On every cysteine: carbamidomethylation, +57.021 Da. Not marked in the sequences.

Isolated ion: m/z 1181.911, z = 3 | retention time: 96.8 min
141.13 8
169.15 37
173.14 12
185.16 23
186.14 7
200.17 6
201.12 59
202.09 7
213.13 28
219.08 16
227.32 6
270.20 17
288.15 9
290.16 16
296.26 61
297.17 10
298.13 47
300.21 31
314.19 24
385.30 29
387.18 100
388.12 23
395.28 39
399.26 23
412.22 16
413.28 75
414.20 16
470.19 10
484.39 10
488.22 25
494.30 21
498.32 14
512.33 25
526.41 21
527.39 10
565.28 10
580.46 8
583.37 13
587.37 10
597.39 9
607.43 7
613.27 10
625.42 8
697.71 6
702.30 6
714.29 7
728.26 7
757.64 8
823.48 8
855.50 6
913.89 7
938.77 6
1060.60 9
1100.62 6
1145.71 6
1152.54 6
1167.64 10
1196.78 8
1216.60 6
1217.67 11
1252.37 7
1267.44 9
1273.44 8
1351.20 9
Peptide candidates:
1) ISLVLVAEESAESAESAGDKGAEKAEGAAADVTPAEA - 90%
Modifications: none
Calculated monoisotopic mass: 3542.7112 Da
Intensity explained: 53%
Bonds covered: 13 of 36
Source protein: Polyribonucleotide nucleotidyltransferase (pnp, A0QVQ5)
Location: 727-763
Species: Mycolicibacterium smegmatis
Order not fixed by the main ion series: I1-S2, A7-S10, E12-A30, E36-A37
Ion assignments:
219.08  y2+ +EA
290.16  y3+ +A
387.18  y4+ +P
488.22  y5+ +T
587.37  y6+ +V
702.30  y7+ +D
1216.60  y26++
1252.37  y27++ +A
201.12  b2+ +IS
314.19  b3+ +L
413.28  b4+ +V
526.41  b5+ +L
625.42  b6+ +V
470.19  y5-H2O+
296.26  b3-H2O+
395.28  b4-H2O+
607.43  b6-H2O+
173.14  a2+
385.30  a4+
498.32  a5+
597.39  a6+
388.12  y4+ 13C
414.20  b4+ 13C

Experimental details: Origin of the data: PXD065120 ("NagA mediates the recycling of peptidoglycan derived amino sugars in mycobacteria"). Source organism: Mycolicibacterium smegmatis. The digest was prepared with trypsin. Mass spectrometer used: Orbitrap Fusion. Fragment masses are of low resolution, good to about 0.5 m/z.